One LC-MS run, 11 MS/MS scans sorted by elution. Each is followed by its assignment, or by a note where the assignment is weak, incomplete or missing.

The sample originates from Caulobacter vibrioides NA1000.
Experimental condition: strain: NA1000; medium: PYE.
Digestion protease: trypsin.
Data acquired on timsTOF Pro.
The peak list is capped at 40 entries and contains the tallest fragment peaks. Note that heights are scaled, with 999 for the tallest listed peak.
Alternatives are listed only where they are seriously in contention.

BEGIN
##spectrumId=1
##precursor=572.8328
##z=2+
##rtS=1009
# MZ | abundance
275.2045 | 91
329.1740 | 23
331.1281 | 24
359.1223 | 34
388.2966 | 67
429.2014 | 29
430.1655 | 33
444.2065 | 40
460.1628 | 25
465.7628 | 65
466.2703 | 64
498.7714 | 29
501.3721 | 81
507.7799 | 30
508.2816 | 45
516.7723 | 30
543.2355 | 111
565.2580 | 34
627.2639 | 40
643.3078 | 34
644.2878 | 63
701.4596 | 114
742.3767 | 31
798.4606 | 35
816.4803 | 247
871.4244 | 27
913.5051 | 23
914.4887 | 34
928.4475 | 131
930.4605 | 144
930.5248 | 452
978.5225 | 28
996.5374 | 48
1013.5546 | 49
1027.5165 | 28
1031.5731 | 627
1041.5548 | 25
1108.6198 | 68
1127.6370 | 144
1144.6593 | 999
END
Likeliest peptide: LTNDEAIIKK
How sure: almost certain
Competing matches: -
PTMs: none
Formula: C50H89N13O17
Explained intensity: 72%
From protein: Serine hydroxymethyltransferase (glyA, Q9A8J6)
Marked peaks: 275.2045 y2 | 388.2966 y3 | 501.3721 y4 | 701.4596 y6 | 816.4803 y7 | 930.5248 y8 | 465.7628 y8 2+ | 1031.5731 y9 | 444.2065 b4 | 644.2878 b6 | 798.4606 y7-H2O | 913.5051 y8-NH3 | 1013.5546 y9-H2O | 507.7799 y9-NH3 2+ | 627.2639 b6-NH3 | 1144.6593 precursor | 460.1628 internal-TNDE

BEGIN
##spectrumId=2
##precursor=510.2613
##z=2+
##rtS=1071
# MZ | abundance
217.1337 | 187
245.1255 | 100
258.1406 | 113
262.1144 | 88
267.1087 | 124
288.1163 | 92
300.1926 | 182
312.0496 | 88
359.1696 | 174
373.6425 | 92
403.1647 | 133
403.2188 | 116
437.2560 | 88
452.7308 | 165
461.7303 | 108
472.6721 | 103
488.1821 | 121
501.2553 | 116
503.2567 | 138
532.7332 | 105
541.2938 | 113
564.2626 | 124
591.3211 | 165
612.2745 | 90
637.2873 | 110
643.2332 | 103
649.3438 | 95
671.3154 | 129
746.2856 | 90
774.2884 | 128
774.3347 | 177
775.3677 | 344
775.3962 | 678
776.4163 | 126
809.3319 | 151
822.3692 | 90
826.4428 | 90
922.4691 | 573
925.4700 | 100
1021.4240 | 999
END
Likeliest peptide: PFNAGSAEVK
How sure: about even
Competing matches: -
Marked peaks: 775.3962 y8 | 922.4691 y9 | 461.7303 y9 2+ | 245.1255 b2 | 359.1696 b3 | 774.3347 b8 | 258.1406 y5-H2O 2+ | 452.7308 y9-H2O 2+ | 217.1337 a2 | 501.2553 precursor-H2O 2+ | 288.1163 internal-SAE

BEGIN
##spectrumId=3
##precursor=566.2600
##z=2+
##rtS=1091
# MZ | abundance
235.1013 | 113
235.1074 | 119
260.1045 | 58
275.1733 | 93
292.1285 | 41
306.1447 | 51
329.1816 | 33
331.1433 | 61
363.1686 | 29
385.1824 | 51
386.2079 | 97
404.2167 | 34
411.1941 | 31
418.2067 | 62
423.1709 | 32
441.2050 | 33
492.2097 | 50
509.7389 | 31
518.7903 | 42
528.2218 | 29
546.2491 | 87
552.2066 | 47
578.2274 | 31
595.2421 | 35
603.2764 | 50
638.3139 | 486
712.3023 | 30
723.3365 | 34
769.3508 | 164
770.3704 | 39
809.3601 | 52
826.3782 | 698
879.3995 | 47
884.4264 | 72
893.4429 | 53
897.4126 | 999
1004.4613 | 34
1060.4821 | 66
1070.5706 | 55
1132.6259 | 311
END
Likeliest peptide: AYAGMAYEQK
How sure: almost certain
Competing matches: -
PTMs: none
Formula: C50H74N12O16S
Explained intensity: 72%
From protein: Autotransporter protein (CCNA_00290, A0A0H3C5K7)
Marked peaks: 275.1733 y2 | 404.2167 y3 | 638.3139 y5 | 769.3508 y6 | 385.1824 y6 2+ | 826.3782 y7 | 897.4126 y8 | 1060.4821 y9 | 235.1074 b2 | 306.1447 b3 | 363.1686 b4 | 386.2079 y3-H2O | 809.3601 y7-NH3 | 879.3995 y8-H2O | 260.1045 internal-AGM | 292.1285 internal-YAG | 331.1433 internal-AGMA | 423.1709 internal-YAGM | 492.2097 internal-AYEQ

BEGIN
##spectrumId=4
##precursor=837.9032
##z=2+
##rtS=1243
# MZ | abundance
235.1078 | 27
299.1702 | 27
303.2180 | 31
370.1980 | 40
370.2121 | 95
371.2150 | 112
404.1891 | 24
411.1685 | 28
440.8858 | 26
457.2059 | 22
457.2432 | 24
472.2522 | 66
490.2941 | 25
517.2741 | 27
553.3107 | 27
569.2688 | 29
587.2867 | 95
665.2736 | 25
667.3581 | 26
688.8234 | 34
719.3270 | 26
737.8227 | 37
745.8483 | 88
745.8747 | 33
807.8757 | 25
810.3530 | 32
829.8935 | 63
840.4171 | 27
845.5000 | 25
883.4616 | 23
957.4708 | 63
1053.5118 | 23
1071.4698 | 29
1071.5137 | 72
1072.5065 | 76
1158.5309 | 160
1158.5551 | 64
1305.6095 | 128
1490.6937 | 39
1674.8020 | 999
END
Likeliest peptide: AINAFSN(deam)STTNSYKR
How sure: less likely
Competing matches: AINAFSNSTTN(deam)SYKR, less likely
Same sequence; the site is what is uncertain.
Marked peaks under the best match: 303.2180 y2 | 553.3107 y4 | 667.3581 y5 | 1071.5137 y9 | 1158.5309 y10 | 1305.6095 y11 | 688.8234 y12 2+ | 1490.6937 y13 | 745.8483 y13 2+ | 299.1702 b3 | 370.2121 b4 | 517.2741 b5 | 719.3270 b7 | 1053.5118 y9-H2O | 587.2867 b6-NH3 | 1674.8020 precursor

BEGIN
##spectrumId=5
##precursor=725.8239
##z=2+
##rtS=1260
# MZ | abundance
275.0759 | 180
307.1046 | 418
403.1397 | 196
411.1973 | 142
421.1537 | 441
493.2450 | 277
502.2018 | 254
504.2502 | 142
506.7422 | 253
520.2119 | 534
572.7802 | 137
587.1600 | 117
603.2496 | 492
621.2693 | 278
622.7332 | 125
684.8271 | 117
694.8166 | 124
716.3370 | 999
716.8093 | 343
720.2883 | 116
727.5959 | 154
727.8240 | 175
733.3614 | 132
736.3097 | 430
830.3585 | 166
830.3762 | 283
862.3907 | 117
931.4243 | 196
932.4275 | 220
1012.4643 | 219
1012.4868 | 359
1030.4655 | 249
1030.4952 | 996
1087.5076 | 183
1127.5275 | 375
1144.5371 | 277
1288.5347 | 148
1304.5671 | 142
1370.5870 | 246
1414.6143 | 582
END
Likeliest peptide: HGGSYTINTVGGC(cam)Q
How sure: almost certain
Competing matches: -
PTMs: carbamidomethylation on C13
Formula: C59H91N19O22S
Explained intensity: 65%
From protein: Fasciclin domain cell surface protein (CCNA_00419, A0A0H3C6U7)
Marked peaks: 307.1046 y2 | 421.1537 y4 | 520.2119 y5 | 621.2693 y6 | 502.2018 b5 | 603.2496 b6 | 716.3370 b7 | 830.3762 b8 | 931.4243 b9 | 1030.4952 b10 | 1087.5076 b11 | 1144.5371 b12 | 572.7802 b12 2+ | 1304.5671 b13 | 403.1397 y4-H2O | 932.4275 y9-NH3 | 1012.4868 b10-H2O | 506.7422 b10-H2O 2+ | 1127.5275 b12-NH3 | 716.8093 precursor-H2O 2+

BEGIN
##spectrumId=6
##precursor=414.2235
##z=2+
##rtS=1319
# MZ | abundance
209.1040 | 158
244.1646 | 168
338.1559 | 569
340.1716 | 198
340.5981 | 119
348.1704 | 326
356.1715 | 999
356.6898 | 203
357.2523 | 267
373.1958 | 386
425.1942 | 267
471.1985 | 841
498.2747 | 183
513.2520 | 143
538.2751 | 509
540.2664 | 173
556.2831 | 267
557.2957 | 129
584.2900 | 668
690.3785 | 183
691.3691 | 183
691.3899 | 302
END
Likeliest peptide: HAFDLPK
How sure: highly likely
Competing matches: -
PTMs: none
Formula: C39H58N10O10
Explained intensity: 53%
From protein: Large ribosomal subunit protein uL4 (rplD, B8H4D5)
Marked peaks: 244.1646 y2 | 357.2523 y3 | 690.3785 y6 | 209.1040 b2 | 356.1715 b3 | 471.1985 b4 | 584.2900 b5 | 338.1559 b3-H2O

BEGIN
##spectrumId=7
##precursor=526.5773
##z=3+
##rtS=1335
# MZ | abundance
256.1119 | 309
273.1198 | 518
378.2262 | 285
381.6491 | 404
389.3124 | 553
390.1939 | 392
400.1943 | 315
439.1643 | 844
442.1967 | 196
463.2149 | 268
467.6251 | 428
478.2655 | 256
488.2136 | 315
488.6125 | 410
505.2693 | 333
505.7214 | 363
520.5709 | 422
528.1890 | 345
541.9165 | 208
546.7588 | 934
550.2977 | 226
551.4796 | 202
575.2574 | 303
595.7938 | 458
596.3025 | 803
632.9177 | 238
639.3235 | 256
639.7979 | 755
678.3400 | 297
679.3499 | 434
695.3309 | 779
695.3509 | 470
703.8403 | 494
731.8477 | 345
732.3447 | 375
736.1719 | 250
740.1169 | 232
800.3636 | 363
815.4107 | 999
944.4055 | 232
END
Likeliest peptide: N(deam)GQSVFEHEATTTR
How sure: about even
Competing matches: NGQ(deam)SVFEHEATTTR, less likely
Same sequence; the site is what is uncertain.
Marked peaks under the best match: 478.2655 y4 | 678.3400 y6 | 815.4107 y7 | 595.7938 y10 2+ | 731.8477 y13 2+ | 273.1198 a3 | 520.5709 precursor-H2O 3+ | 732.3447 y13 2+ M+1

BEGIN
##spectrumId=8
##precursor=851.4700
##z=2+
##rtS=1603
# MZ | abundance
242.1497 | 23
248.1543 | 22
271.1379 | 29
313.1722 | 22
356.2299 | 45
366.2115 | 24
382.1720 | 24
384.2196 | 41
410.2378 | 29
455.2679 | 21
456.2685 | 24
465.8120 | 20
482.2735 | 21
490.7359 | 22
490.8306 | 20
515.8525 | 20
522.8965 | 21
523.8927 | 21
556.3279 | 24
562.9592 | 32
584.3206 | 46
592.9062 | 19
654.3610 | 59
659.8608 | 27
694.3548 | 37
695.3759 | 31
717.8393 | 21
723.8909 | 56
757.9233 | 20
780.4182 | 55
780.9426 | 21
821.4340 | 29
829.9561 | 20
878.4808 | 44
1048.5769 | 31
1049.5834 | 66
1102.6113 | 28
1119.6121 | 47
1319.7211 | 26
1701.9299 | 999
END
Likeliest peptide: AALGAAQAGLK(cam)TAC(cam)ITK
How sure: more likely than not
Competing matches: -
Marked peaks: 878.4808 y7 | 1048.5769 y9 | 1119.6121 y10 | 659.8608 y12 2+ | 695.3759 y13 2+ | 723.8909 y14 2+ | 780.4182 y15 2+ | 384.2196 b5 | 455.2679 b6 | 654.3610 b8 | 1102.6113 y10-NH3 | 366.2115 b5-H2O | 694.3548 b9-NH3 | 356.2299 a5 | 1701.9299 precursor | 242.1497 internal-ALG | 271.1379 internal-AAQ

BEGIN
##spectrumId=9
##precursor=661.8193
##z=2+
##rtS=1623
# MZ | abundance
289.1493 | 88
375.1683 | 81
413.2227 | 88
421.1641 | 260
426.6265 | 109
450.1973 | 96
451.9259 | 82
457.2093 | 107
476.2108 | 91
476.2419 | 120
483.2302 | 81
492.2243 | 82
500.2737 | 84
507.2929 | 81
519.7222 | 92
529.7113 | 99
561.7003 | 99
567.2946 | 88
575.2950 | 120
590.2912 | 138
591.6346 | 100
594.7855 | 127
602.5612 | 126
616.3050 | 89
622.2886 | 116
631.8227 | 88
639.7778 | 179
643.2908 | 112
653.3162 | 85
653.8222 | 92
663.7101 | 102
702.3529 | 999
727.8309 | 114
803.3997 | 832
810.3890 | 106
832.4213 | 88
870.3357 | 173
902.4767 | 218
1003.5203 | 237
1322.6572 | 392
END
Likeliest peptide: N(deam)GFTVTGAAEAQR
How sure: more likely than not
Competing matches: -
Marked peaks: 702.3529 y7 | 803.3997 y8 | 902.4767 y9 | 1003.5203 y10 | 421.1641 b4 | 653.3162 precursor-NH3 2+ | 653.8222 precursor-NH3 2+ M+1

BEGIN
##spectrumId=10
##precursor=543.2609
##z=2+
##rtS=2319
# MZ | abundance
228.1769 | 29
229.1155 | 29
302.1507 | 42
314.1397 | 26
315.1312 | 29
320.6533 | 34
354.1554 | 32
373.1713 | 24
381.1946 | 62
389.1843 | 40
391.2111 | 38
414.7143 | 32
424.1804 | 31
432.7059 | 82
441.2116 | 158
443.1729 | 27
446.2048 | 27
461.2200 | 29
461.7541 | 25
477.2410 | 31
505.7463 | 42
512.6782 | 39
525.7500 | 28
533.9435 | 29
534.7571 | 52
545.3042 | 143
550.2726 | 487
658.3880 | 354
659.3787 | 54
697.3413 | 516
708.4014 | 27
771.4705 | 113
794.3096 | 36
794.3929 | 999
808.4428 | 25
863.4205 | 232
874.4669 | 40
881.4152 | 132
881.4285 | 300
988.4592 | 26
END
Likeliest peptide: GFSPFGFNGR
How sure: more likely than not
Competing matches: -
Marked peaks: 550.2726 y5 | 697.3413 y6 | 794.3929 y7 | 881.4285 y8 | 441.2116 y8 2+ | 389.1843 b4 | 863.4205 y8-H2O | 432.7059 y8-NH3 2+ | 505.7463 y9-H2O 2+ | 302.1507 internal-PFG

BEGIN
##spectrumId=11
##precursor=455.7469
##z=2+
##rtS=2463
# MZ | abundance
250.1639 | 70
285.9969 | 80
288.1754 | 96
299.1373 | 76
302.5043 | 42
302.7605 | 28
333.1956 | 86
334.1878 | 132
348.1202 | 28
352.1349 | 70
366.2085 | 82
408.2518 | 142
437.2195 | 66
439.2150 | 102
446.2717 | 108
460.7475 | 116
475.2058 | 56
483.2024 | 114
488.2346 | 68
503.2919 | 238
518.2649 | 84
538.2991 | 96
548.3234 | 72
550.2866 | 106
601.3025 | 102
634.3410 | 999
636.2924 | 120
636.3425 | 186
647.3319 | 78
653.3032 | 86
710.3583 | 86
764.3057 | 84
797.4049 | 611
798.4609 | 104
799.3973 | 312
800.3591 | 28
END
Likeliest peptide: LYMGLWK
How sure: almost certain
Competing matches: -
PTMs: none
Formula: C45H67N9O9S
Explained intensity: 44%
From protein: NAD(+) diphosphatase (CCNA_00267, A0A0H3C5J2)
Marked peaks: 333.1956 y2 | 446.2717 y3 | 503.2919 y4 | 634.3410 y5 | 797.4049 y6 | 352.1349 internal-YMG | 488.2346 internal-MGLW